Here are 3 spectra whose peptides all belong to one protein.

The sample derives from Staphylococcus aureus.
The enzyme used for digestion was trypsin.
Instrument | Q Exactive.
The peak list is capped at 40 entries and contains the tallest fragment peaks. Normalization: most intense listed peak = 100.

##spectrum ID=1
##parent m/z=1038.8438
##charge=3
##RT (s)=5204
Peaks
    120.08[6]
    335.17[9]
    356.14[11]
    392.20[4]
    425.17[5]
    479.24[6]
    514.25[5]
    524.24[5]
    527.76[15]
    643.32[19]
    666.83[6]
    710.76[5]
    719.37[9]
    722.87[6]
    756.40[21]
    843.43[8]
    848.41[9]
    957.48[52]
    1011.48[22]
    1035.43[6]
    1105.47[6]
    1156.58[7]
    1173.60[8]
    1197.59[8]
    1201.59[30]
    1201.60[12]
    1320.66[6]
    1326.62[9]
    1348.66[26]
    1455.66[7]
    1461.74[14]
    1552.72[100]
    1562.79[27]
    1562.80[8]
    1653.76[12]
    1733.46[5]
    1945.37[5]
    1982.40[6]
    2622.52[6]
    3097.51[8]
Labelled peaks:
335.17 y3
719.37 y7
848.41 y8
1011.48 y9
1197.59 y11
1326.62 y12
1455.66 y13
1552.72 y14
1653.76 y15
643.32 b6
756.40 b7
843.43 b8
957.48 b9
479.24 b9 2+
527.76 b10 2+
1201.60 b11
1348.66 b12
1461.74 b13
1562.80 b14
1173.60 a11
1320.66 a12
356.14 int PEE
392.20 int PFF
120.08 imm. F
Best hit: RSENGVISNPFFLTPEESVYEAEALMGK (confidence 99%)

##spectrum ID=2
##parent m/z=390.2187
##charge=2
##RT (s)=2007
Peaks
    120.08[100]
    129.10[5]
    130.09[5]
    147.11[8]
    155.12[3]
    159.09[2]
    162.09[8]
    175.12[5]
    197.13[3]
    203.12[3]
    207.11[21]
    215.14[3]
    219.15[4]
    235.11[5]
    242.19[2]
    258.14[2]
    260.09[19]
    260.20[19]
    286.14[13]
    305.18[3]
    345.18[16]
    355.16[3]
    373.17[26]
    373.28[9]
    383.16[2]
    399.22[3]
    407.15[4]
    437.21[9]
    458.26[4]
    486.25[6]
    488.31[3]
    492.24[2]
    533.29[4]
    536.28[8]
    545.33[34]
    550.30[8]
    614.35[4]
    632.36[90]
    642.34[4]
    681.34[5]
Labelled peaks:
147.11 y1
260.20 y2
373.28 y3
488.31 y4
545.33 y5
632.36 y6
235.11 b2
407.15 b4
129.10 y1-H2O
130.09 y1-NH3
242.19 y2-H2O
614.35 y6-H2O
207.11 a2
260.09 int SGD
286.14 int GDI
373.17 int SGDI
399.22 int GDII
120.08 imm. F
Best hit: FSGDIIK (confidence 98%)

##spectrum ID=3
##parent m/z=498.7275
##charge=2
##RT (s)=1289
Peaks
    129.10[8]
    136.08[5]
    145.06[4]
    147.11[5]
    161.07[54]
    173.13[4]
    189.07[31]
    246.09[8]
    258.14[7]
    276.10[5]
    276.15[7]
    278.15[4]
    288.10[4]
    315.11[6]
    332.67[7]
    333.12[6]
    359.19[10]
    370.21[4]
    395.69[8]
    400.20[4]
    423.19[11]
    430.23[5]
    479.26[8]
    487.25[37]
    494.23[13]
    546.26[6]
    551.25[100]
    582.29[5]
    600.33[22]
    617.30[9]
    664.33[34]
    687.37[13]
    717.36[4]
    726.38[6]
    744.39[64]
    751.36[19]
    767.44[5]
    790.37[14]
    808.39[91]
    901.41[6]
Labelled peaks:
147.11 y1
276.15 y2
423.19 y3
494.23 y4
551.25 y5
664.33 y6
332.67 y6 2+
751.36 y7
808.39 y8
189.07 b2
246.09 b3
333.12 b4
129.10 y1-H2O
258.14 y2-H2O
359.19 y3-CH4SO
430.23 y4-CH4SO
487.25 y5-CH4SO
600.33 y6-CH4SO
687.37 y7-CH4SO
744.39 y8-CH4SO
790.37 y8-H2O
395.69 y8-H2O 2+
315.11 b4-H2O
161.07 a2
145.06 int GS
276.10 int MGS
Best hit: GMGSLGAM(+15.99)EK (confidence 99%)

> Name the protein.
Inosine-5'-monophosphate dehydrogenase (guaB, P65169).

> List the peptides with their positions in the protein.
RSENGVISNPFFLTPEESVYEAEALMGK (90-117), FSGDIIK (345-351), GMGSLGAMEK (389-398).

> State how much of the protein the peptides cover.
45 of the 488 residues, or 9%.